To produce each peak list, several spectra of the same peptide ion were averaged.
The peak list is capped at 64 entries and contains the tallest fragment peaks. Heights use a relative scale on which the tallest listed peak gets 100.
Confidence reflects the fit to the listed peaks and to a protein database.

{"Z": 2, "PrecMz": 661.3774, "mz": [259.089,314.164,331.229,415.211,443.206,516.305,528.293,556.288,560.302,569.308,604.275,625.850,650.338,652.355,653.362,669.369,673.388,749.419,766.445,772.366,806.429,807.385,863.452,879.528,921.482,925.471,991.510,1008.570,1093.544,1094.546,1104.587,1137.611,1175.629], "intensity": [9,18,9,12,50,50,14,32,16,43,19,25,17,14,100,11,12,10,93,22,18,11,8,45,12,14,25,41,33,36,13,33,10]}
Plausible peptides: {"ALEEIIHGQLAK": "99%"}
Chemical formula: C59H100N16O18
Share of listed intensity explained: 78%
Cleavages seen: 11 of 11
Stretches of unproven order: none
Matched peaks: int(EE) at 259.089, b3 at 314.164, y3 at 331.229, a4 at 415.211, b4 at 443.206, y5 at 516.305, a5 at 528.293, b5 at 556.288, y10-H2O++ at 560.302, y10++ at 569.308, y11++ at 625.850, y6 at 653.362, b6 at 669.369, y7-NH3 at 749.419, y7 at 766.445, b7 at 806.429, b8 at 863.452, y8 at 879.528, b9 at 991.510, y9 at 1008.570, b10 at 1104.587, y10 at 1137.611, b11 at 1175.629

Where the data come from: Species: Zea mays. Fragmentation | CID.